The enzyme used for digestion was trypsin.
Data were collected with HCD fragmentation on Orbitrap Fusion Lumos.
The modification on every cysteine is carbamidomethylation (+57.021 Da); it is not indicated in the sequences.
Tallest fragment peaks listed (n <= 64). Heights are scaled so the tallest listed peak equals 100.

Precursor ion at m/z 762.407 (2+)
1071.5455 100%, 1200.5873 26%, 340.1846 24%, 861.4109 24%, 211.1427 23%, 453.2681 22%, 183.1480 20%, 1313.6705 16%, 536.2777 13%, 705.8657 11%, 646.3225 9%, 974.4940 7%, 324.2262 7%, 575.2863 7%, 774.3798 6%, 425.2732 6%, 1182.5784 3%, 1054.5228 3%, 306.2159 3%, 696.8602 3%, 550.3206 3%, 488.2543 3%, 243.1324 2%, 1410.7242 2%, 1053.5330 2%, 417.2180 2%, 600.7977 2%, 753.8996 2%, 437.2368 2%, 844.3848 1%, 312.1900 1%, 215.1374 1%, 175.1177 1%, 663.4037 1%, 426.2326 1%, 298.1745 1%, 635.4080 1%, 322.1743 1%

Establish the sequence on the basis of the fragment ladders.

Precursor record: m/z 762.407 | charge 2+ | neutral mass 1522.799 Da.

Stepping through the y ions from the C-terminus, beginning from water plus a proton (19.018):
y1 175.1177: +156.0999 = R
y3 417.2180: +242.1003 = perhaps N + Q (order unknown)
y4 488.2543: +71.0363 = A
y5 575.2863: +87.0320 = S
y6 646.3225: +71.0362 = A
y7 774.3798: +128.0573 = Q
y8 861.4109: +87.0311 = S
y9 974.4940: +113.0831 = L/I
y10 1071.5455: +97.0515 = P
y11 1200.5873: +129.0418 = E
y12 1313.6705: +113.0832 = L/I
y13 1410.7242: +97.0537 = P
What remains between the final y ion and the whole peptide (MH+)? 113.08 = L/I

b ions read from the N-terminal end; the starting point is a proton (1.007):
b2 211.1427: +210.1354 = perhaps L/I + P (order unknown)
b3 324.2262: +113.0835 = L/I
b4 453.2681: +129.0419 = E
b5 550.3206: +97.0525 = P
b6 663.4037: +113.0831 = L/I

Partial sequence: LPLEPLSQASA(242.1003 Da)R. L = Leu or Ile.

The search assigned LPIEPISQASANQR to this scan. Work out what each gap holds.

242.1003: NQ, 242.102 by calculation
The whole peptide comes to 1522.810 Da, against 1522.799 measured.

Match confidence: 0.99
Fragment annotation:
ion	m/z
y1	175.12
a2	183.15
b2	211.14
internal IE-CO	215.14
internal IE	243.13
internal PIS	298.17
b3-H2O	306.22
internal PIE-H2O	322.17
b3	324.23
internal PIE	340.18
y3	417.22
a4	425.27
internal PISQ	426.23
internal PIEP	437.24
b4	453.27
y4	488.25
y10²⁺	536.28
b5	550.32
y5	575.29
y11²⁺	600.80
a6	635.41
y6	646.32
b6	663.40
y13-H2O²⁺	696.86
y13²⁺	705.87
parent-NH3²⁺	753.90
y7	774.38
y8-NH3	844.38
y8	861.41
y9	974.49
y10-H2O	1053.53
y10-NH3	1054.52
y10	1071.55
y11-H2O	1182.58
y11	1200.59
y12	1313.67
y13	1410.72